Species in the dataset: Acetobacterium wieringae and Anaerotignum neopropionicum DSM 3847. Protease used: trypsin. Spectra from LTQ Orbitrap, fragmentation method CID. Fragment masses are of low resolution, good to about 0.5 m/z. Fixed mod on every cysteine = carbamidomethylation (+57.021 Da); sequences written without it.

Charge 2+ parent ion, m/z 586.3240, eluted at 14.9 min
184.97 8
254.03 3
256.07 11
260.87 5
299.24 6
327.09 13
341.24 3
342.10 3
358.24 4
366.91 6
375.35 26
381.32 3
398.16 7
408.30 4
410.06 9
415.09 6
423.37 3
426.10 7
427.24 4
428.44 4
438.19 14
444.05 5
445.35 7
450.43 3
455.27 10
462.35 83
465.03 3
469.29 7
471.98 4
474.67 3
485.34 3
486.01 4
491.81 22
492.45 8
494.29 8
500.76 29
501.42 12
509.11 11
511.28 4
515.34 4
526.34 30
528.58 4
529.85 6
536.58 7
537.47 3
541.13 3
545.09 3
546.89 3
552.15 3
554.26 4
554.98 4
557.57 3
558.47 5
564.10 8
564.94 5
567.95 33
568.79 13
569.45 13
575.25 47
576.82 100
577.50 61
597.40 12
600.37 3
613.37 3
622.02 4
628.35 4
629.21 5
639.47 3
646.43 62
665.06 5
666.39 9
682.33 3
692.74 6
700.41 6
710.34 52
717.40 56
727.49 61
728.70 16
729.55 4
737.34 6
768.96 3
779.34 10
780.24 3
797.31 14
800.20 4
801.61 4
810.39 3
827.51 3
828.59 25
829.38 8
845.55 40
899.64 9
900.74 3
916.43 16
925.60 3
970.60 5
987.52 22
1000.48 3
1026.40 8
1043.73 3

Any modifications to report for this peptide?
The answer is no.

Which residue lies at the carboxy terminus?
Lysine [K].

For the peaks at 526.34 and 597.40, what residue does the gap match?
Difference 71.06, in line with alanine (A) (residue mass 71.04).

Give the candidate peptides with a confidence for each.
LAAAQAALSNNK - 0.99

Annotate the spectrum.
375.35 y3 +NNK
462.35 y4 +S
575.25 y5 +L
646.43 y6 +A
717.40 y7 +A
845.55 y8 +Q
916.43 y9 +A
987.52 y10 +A
256.07 b3 +LAA
327.09 b4 +A
455.27 b5 +Q
526.34 b6 +A
597.40 b7 +A
710.34 b8 +L
797.31 b9 +S
628.35 y6-H2O
700.41 y7-NH3
827.51 y8-H2O
438.19 b5-NH3
779.34 b9-H2O
299.24 a4
576.82 prec-H2O++
780.24 b9-H2O isotope

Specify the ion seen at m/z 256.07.
The annotation at m/z 256.07 is b3, which stands for the first 3 residues (LAA), charge 1+.